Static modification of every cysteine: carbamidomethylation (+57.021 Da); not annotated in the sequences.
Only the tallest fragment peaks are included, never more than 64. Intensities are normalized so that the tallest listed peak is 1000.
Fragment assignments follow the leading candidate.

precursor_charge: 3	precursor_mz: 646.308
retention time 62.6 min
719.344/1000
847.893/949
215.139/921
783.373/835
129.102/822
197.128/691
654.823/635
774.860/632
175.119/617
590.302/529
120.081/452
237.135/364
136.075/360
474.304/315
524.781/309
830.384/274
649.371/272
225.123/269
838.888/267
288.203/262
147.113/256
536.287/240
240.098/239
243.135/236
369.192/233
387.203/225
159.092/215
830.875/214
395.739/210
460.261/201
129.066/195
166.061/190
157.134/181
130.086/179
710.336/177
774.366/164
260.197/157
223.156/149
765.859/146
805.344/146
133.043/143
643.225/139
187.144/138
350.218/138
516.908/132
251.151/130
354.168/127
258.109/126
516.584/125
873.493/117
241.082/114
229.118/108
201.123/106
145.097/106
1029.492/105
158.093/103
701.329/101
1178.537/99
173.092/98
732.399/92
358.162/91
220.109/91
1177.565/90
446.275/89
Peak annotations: y1 175.119, y2 288.203, y6^2 395.739, y7^2 460.261, y8^2 524.781, y9^2 590.302, y10^2 654.823, y11^2 719.344, y12^2 783.373, y13^2 847.893, b2 243.135, y1-17 158.093, y11-18^2 710.336, y12-18^2 774.366, y12-17^2 774.860, y13-18^2 838.888, b2-18 225.123, b3-18 354.168, a2 215.139, int(EQ-18) 240.098, int(EQ) 258.109, imm. F 120.081
Shortlist:
1. ELEQEEMEEFRAQLR: 0.99
Mods: none | Share of listed intensity explained: 53% | Species: Dicentrarchus labrax | Measured neutral mass: 1935.902 Da

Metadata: The origin of the sample is Dicentrarchus labrax. Conditions of this sample: material: blood serum. Digestion protease: trypsin. Tandem mass spectra were obtained on Orbitrap Exploris 480.